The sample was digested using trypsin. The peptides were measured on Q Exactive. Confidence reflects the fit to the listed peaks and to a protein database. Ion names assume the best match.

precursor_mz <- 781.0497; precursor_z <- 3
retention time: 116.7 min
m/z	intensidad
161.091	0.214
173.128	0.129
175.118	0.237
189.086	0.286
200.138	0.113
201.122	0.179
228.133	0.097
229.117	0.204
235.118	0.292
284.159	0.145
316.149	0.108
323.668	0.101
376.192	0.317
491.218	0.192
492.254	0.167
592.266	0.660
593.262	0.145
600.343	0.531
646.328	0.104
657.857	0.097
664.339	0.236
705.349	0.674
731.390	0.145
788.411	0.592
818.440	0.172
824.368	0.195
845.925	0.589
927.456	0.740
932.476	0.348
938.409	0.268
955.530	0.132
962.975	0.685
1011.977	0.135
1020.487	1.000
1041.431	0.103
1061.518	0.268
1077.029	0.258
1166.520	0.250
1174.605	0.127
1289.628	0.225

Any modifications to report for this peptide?
No, there is none to report.

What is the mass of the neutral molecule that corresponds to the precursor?
The expression (m/z − 1.00728) × 3 evaluates to 2340.127 Da.

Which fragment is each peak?
y1 175.118, y10^2 600.343, y11^2 657.857, y12^2 731.390, y13^2 788.411, y14^2 845.925, y15^2 927.456, y17^2 1020.487, y18^2 1077.029, b2 189.086, y8-17 955.530, y17-17^2 1011.977, b3-18 284.159, a2 161.091, internal SI-28 173.128, internal NI-28 200.138, internal SI 201.122, internal NI 228.133, internal ID 229.117, internal SID 316.149

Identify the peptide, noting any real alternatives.
TSIDAYDNFDNISLAQRLER (confident)
Likely also present: HPSAVTAC[Carbamidomethyl]NLDLENLITDSNR, 3+, precursor 780.71. Ions: b2 235.118, y3 376.192, y4 491.218, b5 492.254, y5 592.266, b7 664.339, y6 705.349, b8 824.368, y8 932.476, b9 938.409, y9 1061.518, b11 1166.520, y10 1174.605, y11 1289.628